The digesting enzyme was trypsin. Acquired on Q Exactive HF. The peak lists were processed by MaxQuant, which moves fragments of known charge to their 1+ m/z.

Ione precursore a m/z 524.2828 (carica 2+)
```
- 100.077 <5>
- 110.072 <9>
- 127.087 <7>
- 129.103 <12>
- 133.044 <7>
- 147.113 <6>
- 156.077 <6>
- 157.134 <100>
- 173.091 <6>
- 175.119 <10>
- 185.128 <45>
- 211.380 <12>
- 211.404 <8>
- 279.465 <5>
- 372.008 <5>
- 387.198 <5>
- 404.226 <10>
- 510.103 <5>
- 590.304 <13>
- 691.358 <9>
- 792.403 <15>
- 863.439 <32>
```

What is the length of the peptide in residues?
Its length is 9 residues.

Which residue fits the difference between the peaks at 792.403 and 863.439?
Gap: 71.036 | Match: alanine (A) | Residue mass: 71.037

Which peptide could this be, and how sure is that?
ALATTWTQR
Match probability: 0.99

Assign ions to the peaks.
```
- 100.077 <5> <none>
- 110.072 <9> <none>
- 127.087 <7> <none>
- 129.103 <12> <none>
- 133.044 <7> <none>
- 147.113 <6> <none>
- 156.077 <6> <none>
- 157.134 <100> <a2+>
- 173.091 <6> <int AT>
- 175.119 <10> <y1+>
- 185.128 <45> <b2+>
- 211.380 <12> <none>
- 211.404 <8> <none>
- 279.465 <5> <none>
- 372.008 <5> <none>
- 387.198 <5> <y3-NH3+>
- 404.226 <10> <y3+>
- 510.103 <5> <none>
- 590.304 <13> <y4+>
- 691.358 <9> <y5+>
- 792.403 <15> <y6+>
- 863.439 <32> <y7+>
```